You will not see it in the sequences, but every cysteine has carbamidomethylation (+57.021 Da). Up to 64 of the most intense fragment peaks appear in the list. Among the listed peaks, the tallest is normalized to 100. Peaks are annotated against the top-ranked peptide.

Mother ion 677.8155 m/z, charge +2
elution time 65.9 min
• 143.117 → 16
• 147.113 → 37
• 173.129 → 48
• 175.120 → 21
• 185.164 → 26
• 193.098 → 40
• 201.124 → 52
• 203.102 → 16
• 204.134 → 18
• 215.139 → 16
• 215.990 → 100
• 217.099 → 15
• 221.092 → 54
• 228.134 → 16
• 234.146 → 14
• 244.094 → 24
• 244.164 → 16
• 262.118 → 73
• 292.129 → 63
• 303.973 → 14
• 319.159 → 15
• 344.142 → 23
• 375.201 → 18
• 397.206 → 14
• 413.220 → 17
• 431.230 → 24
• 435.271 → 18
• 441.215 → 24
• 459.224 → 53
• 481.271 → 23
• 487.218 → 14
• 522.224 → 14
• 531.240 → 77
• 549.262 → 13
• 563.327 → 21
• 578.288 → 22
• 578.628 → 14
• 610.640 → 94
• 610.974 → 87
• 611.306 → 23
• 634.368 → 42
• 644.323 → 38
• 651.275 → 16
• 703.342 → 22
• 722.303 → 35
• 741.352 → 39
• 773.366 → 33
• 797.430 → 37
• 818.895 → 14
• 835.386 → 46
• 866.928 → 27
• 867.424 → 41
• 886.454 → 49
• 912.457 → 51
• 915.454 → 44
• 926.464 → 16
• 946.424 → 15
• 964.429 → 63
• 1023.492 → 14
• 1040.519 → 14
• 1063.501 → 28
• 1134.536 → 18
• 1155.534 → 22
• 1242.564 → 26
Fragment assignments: 147.113 -> y1, 193.098 -> a2, 221.092 -> b2, 292.129 -> b3, 522.224 -> y4, 722.303 -> y6, 835.386 -> y7, 946.424 -> y8-H2O, 964.429 -> y8, 1063.501 -> y9, 1134.536 -> y10
First choice: GYAVELAEDMEK
Assignment confidence: confident
Formula: C58H91N13O22S
Calculated mass: 1353.6122 Da
Mass error: +3.1 ppm
Intensity explained: 20%
Cleavages seen: 7 of 11
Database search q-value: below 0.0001
Protein's organism: Bos taurus
Neutral mass: 1353.616 Da
Likely also present: LSDQDYAQFIR (2+), giving 175.120 -> y1, 201.124 -> b2, 435.271 -> y3, 563.327 -> y4, 634.368 -> y5, 797.430 -> y6, 912.457 -> y7, 1040.519 -> y8

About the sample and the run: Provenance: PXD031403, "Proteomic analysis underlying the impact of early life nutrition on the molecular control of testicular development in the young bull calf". Species of origin: Bos taurus. The protease used was trypsin. Spectra from Q Exactive, fragmentation method HCD.